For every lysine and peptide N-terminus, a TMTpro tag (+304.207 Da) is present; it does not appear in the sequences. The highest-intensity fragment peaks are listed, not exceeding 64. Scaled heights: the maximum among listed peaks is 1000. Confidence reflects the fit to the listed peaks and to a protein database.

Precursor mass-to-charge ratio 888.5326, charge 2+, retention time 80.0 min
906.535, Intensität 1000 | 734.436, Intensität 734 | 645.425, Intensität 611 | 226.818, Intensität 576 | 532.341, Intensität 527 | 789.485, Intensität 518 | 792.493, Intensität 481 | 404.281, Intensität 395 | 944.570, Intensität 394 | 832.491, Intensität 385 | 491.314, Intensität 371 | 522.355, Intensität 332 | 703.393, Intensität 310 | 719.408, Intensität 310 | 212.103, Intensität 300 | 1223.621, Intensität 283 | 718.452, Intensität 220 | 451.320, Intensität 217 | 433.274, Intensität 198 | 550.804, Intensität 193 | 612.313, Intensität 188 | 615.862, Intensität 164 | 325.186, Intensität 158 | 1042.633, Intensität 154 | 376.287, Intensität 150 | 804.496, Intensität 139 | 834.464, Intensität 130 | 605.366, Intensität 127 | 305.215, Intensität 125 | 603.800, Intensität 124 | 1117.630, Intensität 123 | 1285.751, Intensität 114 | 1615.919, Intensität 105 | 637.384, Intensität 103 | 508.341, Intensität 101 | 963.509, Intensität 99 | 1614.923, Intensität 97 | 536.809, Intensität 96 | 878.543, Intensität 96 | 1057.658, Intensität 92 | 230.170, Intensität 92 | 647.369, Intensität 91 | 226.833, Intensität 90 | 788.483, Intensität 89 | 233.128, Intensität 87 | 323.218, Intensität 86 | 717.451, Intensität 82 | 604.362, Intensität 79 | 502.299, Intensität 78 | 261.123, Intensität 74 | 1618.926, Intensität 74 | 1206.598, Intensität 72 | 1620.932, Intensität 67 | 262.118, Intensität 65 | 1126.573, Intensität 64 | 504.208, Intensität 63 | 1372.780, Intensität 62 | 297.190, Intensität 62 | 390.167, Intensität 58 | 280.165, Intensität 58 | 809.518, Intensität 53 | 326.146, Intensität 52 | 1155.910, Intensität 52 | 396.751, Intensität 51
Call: VSPMLPIPDAK (confidence 0.80) or VSPMLPLPDAK (confidence 0.20)
Matched peaks under the best match: 305.215: intact tag, 376.287: a1, 404.281: b1, 451.320: y1, 491.314: b2, 522.355: y2, 637.384: y3, 719.408: b4, 734.436: y4, 804.496: a5, 832.491: b5, 944.570: y6, 1042.633: b7, 1057.658: y7, 1285.751: y9, 1372.780: y10

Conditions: Material from Bdellovibrio bacteriovorus HD100 was analysed. Experimental condition: strain: HD100 and K-12 MG1655; material: cell pellet; genotype: wild type; medium: Ca/HEPES buffer. Proteins were cut into peptides with trypsin. Acquisition was done on Orbitrap Fusion Lumos.